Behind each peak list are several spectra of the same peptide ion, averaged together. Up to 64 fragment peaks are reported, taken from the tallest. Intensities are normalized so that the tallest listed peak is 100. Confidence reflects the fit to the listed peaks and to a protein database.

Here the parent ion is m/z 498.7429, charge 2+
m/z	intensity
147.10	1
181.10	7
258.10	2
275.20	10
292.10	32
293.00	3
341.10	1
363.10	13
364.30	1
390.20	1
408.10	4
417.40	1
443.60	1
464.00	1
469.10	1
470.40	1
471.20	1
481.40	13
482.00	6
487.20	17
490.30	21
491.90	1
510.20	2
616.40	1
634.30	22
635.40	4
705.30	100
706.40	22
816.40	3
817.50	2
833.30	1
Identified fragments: 147.10: y1 | 258.10: y2-H2O | 275.20: b2-NH3 | 292.10: b2 | 363.10: b3 | 364.30: b3 M+1 | 390.20: y3 | 408.10: y7-H2O^2 | 487.20: y4 | 510.20: b4 | 634.30: y5 | 635.40: y5 M+1 | 705.30: y6 | 706.40: y6 M+1 | 816.40: y7-NH3 | 817.50: y7-NH3 M+1
Best candidate: YQAFPNEK - 99%
Elemental formula: C46H65N11O14; Share of listed intensity explained: 79%; Bonds covered: 5 of 7; Protein match: ATP-dependent 6-phosphofructokinase (pfk1, O42938); Location: 121-128; Taxon: Schizosaccharomyces pombe; Residues whose order the peaks leave open: Y1-Q2, N6-E7

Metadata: Taxon: Schizosaccharomyces pombe. The experiment used CID for fragmentation. Low-resolution MS/MS; allow 0.5 m/z on fragment masses.